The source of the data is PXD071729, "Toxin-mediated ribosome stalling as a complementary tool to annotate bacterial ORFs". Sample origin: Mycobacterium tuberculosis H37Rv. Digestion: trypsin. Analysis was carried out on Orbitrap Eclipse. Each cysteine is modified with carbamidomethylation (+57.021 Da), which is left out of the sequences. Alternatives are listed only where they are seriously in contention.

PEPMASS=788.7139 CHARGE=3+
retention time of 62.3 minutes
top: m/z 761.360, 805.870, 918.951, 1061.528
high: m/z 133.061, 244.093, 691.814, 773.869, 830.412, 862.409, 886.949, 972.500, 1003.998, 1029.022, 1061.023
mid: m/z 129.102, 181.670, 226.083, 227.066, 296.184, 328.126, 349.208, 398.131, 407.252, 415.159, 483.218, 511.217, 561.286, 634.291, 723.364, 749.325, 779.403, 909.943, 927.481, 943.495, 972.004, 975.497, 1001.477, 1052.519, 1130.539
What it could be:
  DQNGLLILDHDEHM(+15.99)RPDTTK (confidence 0.99)
Modifications: oxidation on M14 | Chemical formula: C98H158N30O36S | Error: +1.0 ppm | Matched intensity: 79% | Bonds covered: 12 of 19 | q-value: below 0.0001
Marked peaks: 129.102: y1-H2O+, 226.083: b2-H2O+, 227.066: b2-NH3+, 244.093: b2+, 349.208: y3+, 398.131: b4-NH3+, 415.159: b4+, 511.217: b5-NH3+, 561.286: y5+, 691.814: y11++, 749.325: y12++, 773.869: y13-CH4SO++, 805.870: y13++, 830.412: y14-CH4SO++, 862.409: y14++, 886.949: y15-CH4SO++, 909.943: y15-H2O++, 918.951: y15++, 943.495: y16-CH4SO++, 972.004: y17-CH4SO++, 972.500: y17-CH4SO++ isotope, 975.497: y16++, 1001.477: y8+, 1003.998: y17++, 1029.022: y18-CH4SO++, 1052.519: y18-NH3++, 1061.023: y18++, 1061.528: y18++ isotope, 1130.539: y9+